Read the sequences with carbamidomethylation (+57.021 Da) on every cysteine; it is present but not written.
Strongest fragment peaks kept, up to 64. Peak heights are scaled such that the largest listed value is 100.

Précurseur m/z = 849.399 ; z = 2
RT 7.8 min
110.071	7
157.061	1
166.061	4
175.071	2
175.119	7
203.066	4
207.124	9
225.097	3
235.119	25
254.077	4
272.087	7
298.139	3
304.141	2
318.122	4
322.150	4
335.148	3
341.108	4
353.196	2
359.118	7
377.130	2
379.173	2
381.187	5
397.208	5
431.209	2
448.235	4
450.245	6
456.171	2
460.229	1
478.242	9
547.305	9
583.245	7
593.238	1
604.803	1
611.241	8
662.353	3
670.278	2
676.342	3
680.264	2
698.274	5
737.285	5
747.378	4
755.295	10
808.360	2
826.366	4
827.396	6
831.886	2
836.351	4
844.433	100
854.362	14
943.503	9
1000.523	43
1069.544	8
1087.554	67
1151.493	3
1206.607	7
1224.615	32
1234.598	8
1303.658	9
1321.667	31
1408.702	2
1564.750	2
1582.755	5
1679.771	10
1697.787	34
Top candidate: DSSSPHSGVPAEVLCR
Estimated confidence: secure
Modified residues: only the fixed ones; Chemical formula: C69H112N22O26S; Monoisotopic mass: 1696.7839 Da; Share of listed intensity explained: 91%; Observed mass: 1696.783 Da
Fragment matches: 110.071 (imm. H), 175.071 (a2), 175.119 (y1), 203.066 (b2), 207.124 (internal-PH-CO), 225.097 (internal-HS), 235.119 (internal-PH), 272.087 (b3-H2O), 298.139 (internal-PAE), 304.141 (internal-SPH-H2O), 318.122 (y2-NH3), 322.150 (internal-SPH), 335.148 (y2), 359.118 (b4-H2O), 377.130 (b4), 379.173 (internal-PHSG), 381.187 (internal-HSGV), 397.208 (internal-VPAE), 431.209 (y3-NH3), 448.235 (y3), 456.171 (b5-H2O), 478.242 (internal-PHSGV), 547.305 (y4), 583.245 (a6), 593.238 (b6-H2O), 611.241 (b6), 670.278 (a7), 676.342 (y5), 680.264 (b7-H2O), 698.274 (b7), 737.285 (b8-H2O), 747.378 (y6), 755.295 (b8), 826.366 (a9), 836.351 (b9-H2O), 844.433 (y7), 854.362 (b9), 943.503 (y8), 1000.523 (y9), 1069.544 (y10-H2O), 1087.554 (y10), 1151.493 (b12), 1206.607 (y11-H2O), 1224.615 (y11), 1303.658 (y12-H2O), 1321.667 (y12), 1408.702 (y13), 1564.750 (y15-H2O), 1582.755 (y15), 1697.787 (p)

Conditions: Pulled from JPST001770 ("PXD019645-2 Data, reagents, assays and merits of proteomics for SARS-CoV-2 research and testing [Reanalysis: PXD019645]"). Proteins were proteolysed with trypsin. Acquisition instrument: Orbitrap Fusion Lumos.